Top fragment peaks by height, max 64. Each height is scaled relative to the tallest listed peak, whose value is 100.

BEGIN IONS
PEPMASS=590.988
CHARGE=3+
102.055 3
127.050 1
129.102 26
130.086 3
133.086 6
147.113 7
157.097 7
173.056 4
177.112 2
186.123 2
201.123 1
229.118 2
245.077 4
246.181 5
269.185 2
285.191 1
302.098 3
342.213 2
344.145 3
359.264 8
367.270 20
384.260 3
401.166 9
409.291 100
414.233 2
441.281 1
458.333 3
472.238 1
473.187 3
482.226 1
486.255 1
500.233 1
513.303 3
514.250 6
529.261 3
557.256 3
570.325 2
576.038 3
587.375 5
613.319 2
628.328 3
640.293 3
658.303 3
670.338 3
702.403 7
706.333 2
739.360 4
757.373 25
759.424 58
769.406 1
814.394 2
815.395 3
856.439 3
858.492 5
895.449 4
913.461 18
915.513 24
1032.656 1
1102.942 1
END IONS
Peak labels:
m/z 147.113: y1 +K
m/z 246.181: y2 +V
m/z 359.264: y3 +I
m/z 458.333: y4 +V
m/z 587.375: y5 +E
m/z 702.403: y6 +D
m/z 759.424: y7 +G
m/z 858.492: y8 +V
m/z 915.513: y9 +G
m/z 157.097: b2 +VG
m/z 285.191: b3 +K
m/z 384.260: b4 +V
m/z 513.303: b5 +E
m/z 628.328: b6 +D
m/z 757.373: b7 +E
m/z 856.439: b8 +V
m/z 913.461: b9 +G
m/z 130.086: y1-NH3
m/z 739.360: b7-H2O
m/z 895.449: b9-H2O
m/z 129.102: a2
m/z 173.056: int(GD)
m/z 186.123: int(GK)
m/z 201.123: int(VE-CO)
m/z 229.118: int(VE)
m/z 245.077: int(ED)
m/z 302.098: int(GDE)
m/z 344.145: int(VED)
m/z 401.166: int(DEVG)
m/z 414.233: int(GKVE)
m/z 472.238: int(KVED)
m/z 473.187: int(VEDE)
m/z 102.055: imm(E)
Possible identities:
1) VGKVEDEVGVGDEVIVK (almost certain)
Mods: none
Chemical formula: C77H131N19O28
Intensity explained: 59%
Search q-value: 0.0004
Protein match: Polyribonucleotide nucleotidyltransferase (pnp, P72659)
Location: 670-686
Precursor neutral mass: 1769.942 Da
Order not shown by the fragments: V1-G2

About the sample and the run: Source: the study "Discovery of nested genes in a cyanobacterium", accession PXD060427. The analysed material came from Synechocystis sp. PCC 6803. The study combined ribosome profiling and deep proteomics to identify nested genes in the cyanobacterium Synechocystis sp. PCC 6803. FLAG-tagged proteins, including nested-gene products and their host-gene products, with sfGFP-FLAG as control, were expressed from a rhamnose-inducible plasmid and subjected to anti-FLAG co-immunoprecipitation in triplicate. Conditions of this sample: strain: PCC 6803 wild type; material: cells; genotype: wild type carrying rhamnose-inducible FLAG-tagged protein plasmid; medium: CD medium, high-density cultivation; time: 24 h after rhamnose induction; extract: anti-FLAG co-immunoprecipitation eluate. For digestion, trypsin was used. MS/MS acquired on Q Exactive HF. Note that fragments of known charge are reported as if singly charged.